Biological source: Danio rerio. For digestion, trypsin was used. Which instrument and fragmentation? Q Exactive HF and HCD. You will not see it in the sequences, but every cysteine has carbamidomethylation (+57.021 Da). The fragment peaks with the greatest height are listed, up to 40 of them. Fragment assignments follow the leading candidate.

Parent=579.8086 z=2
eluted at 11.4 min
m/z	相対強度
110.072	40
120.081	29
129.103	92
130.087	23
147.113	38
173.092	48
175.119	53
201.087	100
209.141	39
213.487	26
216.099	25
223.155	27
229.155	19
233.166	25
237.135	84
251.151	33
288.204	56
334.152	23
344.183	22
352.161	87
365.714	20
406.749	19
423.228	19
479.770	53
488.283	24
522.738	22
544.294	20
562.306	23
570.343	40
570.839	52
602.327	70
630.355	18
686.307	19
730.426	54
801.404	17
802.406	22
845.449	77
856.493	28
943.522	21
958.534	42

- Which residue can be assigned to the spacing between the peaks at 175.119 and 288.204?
  The match is leucine or isoleucine (L/I): gap 113.085, residue mass 113.084.

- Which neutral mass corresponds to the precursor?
  In daltons, 1157.603, from (m/z − 1.00728) × 2.

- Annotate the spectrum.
  - a2, 173.092
- y1, 175.119
- b2, 201.087
- y2, 288.204
- y6++, 365.714
- y7++, 423.228
- y8++, 479.770
- y4, 488.283
- y9++, 544.294
- y5, 602.327
- y6, 730.426
- y7, 845.449
- y8, 958.534

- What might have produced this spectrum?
  AELDKNAELR [firm, 99%]